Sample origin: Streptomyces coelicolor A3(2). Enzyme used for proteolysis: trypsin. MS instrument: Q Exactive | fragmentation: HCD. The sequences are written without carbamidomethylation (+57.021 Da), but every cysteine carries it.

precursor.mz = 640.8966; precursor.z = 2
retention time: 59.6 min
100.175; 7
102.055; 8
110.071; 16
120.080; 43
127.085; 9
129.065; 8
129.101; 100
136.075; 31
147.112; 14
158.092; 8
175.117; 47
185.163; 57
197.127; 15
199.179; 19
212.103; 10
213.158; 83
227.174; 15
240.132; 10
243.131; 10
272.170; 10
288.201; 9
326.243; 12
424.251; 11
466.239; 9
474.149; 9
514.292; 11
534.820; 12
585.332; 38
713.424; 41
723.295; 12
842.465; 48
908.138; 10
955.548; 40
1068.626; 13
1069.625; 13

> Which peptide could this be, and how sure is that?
{"VLLLEKAELPR": "firm"}

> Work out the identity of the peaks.
y1 +R (175.117), y2 +P (272.170), y4 +EL (514.292), y5 +A (585.332), y6 +K (713.424), y7 +E (842.465), y8 +L (955.548), y9 +L (1068.626), y9 2+ (534.820), b2 +VL (213.158), b3 +L (326.243), y1-NH3 (158.092), a2 (185.163), int(LL-CO) (199.179), int(LL) (227.174), int(LE) (243.131), E immonium (102.055), y9 iso1 (1069.625)

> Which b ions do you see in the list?
b2 and b3.

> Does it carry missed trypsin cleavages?
1 left uncut: after K6.